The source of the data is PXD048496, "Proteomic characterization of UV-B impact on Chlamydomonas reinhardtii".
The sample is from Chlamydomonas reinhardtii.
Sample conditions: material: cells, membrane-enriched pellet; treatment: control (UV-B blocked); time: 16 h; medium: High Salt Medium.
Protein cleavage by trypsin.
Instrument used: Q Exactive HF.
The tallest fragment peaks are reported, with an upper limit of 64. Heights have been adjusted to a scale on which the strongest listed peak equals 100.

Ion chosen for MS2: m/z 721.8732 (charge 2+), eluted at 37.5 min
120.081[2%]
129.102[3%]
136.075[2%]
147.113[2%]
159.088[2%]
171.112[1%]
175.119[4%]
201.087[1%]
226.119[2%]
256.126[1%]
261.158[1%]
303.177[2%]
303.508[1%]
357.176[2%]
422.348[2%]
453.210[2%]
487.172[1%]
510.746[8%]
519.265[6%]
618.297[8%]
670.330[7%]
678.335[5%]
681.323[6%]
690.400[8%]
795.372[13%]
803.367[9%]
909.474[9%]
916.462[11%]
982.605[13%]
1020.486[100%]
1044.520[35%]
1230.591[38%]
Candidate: VLDAGAGQLWEQR [0.99]
Mods: none | Chemical formula: C63H99N19O20 | Protein match: adenylate kinase (CHLRE_07g325723v5, A8JH21) | Position in protein: 285-297 | Order taken from the database: V1-L2, D3-A4, G5-A6, G7-L9, W10-E11
Assigned peaks: 175.12 [y1] | 303.18 [y2] | 357.18 [int(LDAG)] | 618.30 [y4] | 916.46 [y7] | 1044.52 [y9] | 1230.59 [y11]